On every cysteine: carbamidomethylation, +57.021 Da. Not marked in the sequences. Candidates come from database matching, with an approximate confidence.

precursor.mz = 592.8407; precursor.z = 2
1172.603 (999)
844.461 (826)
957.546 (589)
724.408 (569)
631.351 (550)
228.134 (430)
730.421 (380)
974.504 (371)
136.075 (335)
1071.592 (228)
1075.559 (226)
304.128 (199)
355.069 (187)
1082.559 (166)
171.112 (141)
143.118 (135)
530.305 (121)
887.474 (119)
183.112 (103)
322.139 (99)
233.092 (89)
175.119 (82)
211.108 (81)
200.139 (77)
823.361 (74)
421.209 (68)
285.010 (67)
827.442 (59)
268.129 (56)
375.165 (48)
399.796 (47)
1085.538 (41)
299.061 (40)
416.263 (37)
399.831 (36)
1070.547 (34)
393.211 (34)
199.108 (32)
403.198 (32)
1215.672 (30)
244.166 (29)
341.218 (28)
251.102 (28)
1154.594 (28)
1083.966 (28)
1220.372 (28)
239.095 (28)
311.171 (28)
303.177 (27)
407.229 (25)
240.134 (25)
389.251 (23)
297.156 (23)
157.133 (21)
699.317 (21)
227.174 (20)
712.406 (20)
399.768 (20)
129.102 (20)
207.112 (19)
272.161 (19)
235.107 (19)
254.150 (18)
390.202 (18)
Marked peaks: 175.119 (y1); 303.177 (y2); 416.263 (y3); 530.305 (y4); 631.351 (y5); 730.421 (y6); 844.461 (y7); 957.546 (y8); 1071.592 (y9); 228.134 (b2); 341.218 (b3); 712.406 (y6-H2O); 827.442 (y7-NH3); 211.108 (b2-NH3); 200.139 (a2)
Top hit: INLNVTNIQR (confident, 99%)
Chemical formula: C50H89N17O16; Calculated mass: 1183.6673 Da; Explained intensity: 42%; Cleavages seen: 9 of 9; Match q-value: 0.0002; Protein's organism: Schistosoma mansoni; Observed mass: 1183.667 Da; Stretches of unproven order: none
Further peaks fit a co-eluting peptide: VAYSAIPTSYPTHTLR (3+), giving 171.112 (b2); 389.251 (y3); 421.209 (b4); 724.408 (y6); 887.474 (y7); 974.504 (y8); 1075.559 (y9); 1172.603 (y10)

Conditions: The sample material stems from Schistosoma mansoni. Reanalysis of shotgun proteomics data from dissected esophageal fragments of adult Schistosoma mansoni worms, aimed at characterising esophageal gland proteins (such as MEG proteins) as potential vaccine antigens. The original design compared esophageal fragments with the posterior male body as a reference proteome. Dissected worm fragments were sonicated, denatured with RapiGest, reduced, alkylated and trypsin-digested; 700 ng of peptides per run were separated over a 90 min gradient on a Q Exactive HF in positive mode with Top16 DDA. The sample: material: esophageal fragment of adult worm; time: adult, 45 days after mouse infection. The peptides result from digestion with trypsin. Instrument = Q Exactive HF.